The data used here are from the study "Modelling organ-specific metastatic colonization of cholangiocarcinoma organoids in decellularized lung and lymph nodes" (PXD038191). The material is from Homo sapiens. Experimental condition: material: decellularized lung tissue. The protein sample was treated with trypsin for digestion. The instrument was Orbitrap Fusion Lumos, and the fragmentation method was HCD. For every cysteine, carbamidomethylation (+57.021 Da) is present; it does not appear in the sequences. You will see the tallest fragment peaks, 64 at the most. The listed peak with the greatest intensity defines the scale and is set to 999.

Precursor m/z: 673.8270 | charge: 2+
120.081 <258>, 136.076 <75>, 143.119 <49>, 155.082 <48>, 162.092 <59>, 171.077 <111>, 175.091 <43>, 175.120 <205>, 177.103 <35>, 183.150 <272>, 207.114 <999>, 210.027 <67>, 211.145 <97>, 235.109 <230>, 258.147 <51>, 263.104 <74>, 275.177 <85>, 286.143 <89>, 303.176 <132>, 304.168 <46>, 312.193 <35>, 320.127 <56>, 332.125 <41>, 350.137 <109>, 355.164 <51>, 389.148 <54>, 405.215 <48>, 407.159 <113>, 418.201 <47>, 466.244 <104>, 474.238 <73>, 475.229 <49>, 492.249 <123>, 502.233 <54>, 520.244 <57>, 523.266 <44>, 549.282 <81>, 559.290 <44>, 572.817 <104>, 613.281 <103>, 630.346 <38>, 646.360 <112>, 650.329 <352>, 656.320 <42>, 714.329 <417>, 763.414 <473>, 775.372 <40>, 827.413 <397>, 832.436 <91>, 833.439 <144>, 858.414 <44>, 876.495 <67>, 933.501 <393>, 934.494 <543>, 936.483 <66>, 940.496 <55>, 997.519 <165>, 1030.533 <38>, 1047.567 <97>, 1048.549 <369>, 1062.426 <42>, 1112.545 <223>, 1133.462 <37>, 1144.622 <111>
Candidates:
#1 SFN[Deamidated]GLLTM[Oxidation]YQR [secure]
Elemental formula: C59H91N15O19S
Mass error: +4.3 ppm
Share of listed intensity explained: 62%
Protein: Laminin subunit beta-3 (LAMB3, Q13751)
Position in protein: 688-698
Ion assignments: y(1)+ 175.120, y(2)+ 303.176, y(3)+ 466.244, y(4)+ 613.281, y(5)+ 714.329, y(6)+ 827.413, y(7)+ 940.496, y(8)+ 997.519, y(9)+ 1112.545, b(2)+ 235.109, b(3)+ 350.137, b(4)+ 407.159, b(5)+ 520.244, y(4)-CH4SO+ 549.282, y(5)-CH4SO+ 650.329, y(6)-CH4SO+ 763.414, y(7)-CH4SO+ 876.495, y(9)-CH4SO+ 1048.549, b(3)-H2O+ 332.125, b(4)-H2O+ 389.148, b(5)-H2O+ 502.233, a(2)+ 207.114, a(5)+ 492.249, int FN[Deamidated] 263.104, int N[Deamidated]GL 286.143, int FN[Deamidated]G 320.127, immonium F 120.081, immonium Y 136.076